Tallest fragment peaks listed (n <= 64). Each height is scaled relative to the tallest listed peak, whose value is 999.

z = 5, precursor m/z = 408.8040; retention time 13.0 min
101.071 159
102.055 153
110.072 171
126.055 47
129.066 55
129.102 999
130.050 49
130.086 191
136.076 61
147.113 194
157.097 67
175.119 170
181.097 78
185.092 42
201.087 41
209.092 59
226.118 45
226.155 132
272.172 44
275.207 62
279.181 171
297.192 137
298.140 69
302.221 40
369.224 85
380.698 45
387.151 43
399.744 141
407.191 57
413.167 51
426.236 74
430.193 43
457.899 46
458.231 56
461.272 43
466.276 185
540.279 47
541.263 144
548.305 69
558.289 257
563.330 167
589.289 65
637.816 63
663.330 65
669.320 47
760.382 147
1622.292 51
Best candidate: KPAEDQPPSSDKPDSGEKK
Assignment confidence: secure, 99%
Also possible: none close
Modified residues: none; Precursor mass error: +1.4 ppm; Share of listed intensity explained: 62%; Backbone bonds with an ion: 13 of 18; Neutral mass: 2038.984 Da; Stretches of unproven order: K1-P2, S9-K12, G16-E17
Annotated peaks:
101.071 159 Q immonium
102.055 153 E immonium
110.072 171 unassigned
126.055 47 unassigned
129.066 55 unassigned
129.102 999 y1-H2O
130.050 49 unassigned
130.086 191 y1-NH3
136.076 61 unassigned
147.113 194 y1
157.097 67 unassigned
175.119 170 unassigned
181.097 78 unassigned
185.092 42 unassigned
201.087 41 unassigned
209.092 59 unassigned
226.118 45 unassigned
226.155 132 b2
272.172 44 unassigned
275.207 62 y2
279.181 171 b3-H2O
297.192 137 b3
298.140 69 PAE internal
302.221 40 unassigned
369.224 85 unassigned
380.698 45 y7 2+
387.151 43 PSSD internal
399.744 141 unassigned
407.191 57 unassigned
413.167 51 PAED internal
426.236 74 b4
430.193 43 unassigned
457.899 46 y13 3+
458.231 56 y13 3+ isotope
461.272 43 y4
466.276 185 unassigned
540.279 47 unassigned
541.263 144 b5
548.305 69 y5
558.289 257 unassigned
563.330 167 unassigned
589.289 65 y11 2+
637.816 63 y12 2+
663.330 65 y6
669.320 47 b6
760.382 147 y7
1622.292 51 unassigned

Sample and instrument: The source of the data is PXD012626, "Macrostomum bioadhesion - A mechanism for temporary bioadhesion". The sample under study is from Macrostomum lignano. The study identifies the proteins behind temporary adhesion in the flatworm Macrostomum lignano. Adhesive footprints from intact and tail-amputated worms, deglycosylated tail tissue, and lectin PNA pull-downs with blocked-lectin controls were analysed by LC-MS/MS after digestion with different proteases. The sample: strain: DV1; material: tail tissue; extract: deglycosylated. Proteins were cut into peptides with trypsin. Fragmentation was carried out by HCD, with Q Exactive as the instrument.